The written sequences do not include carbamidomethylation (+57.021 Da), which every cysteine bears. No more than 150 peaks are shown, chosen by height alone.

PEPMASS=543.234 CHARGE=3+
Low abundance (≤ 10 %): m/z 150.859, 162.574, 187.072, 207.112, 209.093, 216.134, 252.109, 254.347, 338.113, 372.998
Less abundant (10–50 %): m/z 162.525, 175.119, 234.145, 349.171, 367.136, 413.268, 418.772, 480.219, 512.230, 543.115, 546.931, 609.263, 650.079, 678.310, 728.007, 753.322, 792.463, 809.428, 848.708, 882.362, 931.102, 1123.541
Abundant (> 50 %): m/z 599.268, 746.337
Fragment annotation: 234.145 y2 +SK, 349.171 y3 +D, 512.230 y4 +Y, 599.268 y5 +S, 746.337 y6 +F, 252.109 b3 +GGH, 367.136 b4 +D, 480.219 b5 +L, 609.263 b6 +E, 753.322 b8 +SG, 882.362 b9 +E, 216.134 y2-H2O, 187.072 internal GE
Call: GGHDLESGEFSYDSK [near certain, 99%]
Modifications: none; Chemical formula: C69H98N18O28; Calculated mass: 1626.6798 Da; Bonds covered: 10 of 14; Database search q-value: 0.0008; Observed mass: 1626.680 Da; Peptide ends: one end was not made by the enzyme; Order not shown by the fragments: G1-H3, S7-G8, S14-K15

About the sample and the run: This sample is of Carassius carassius origin. Digestion of the proteins employed trypsin. Mass spectrometer: Q Exactive.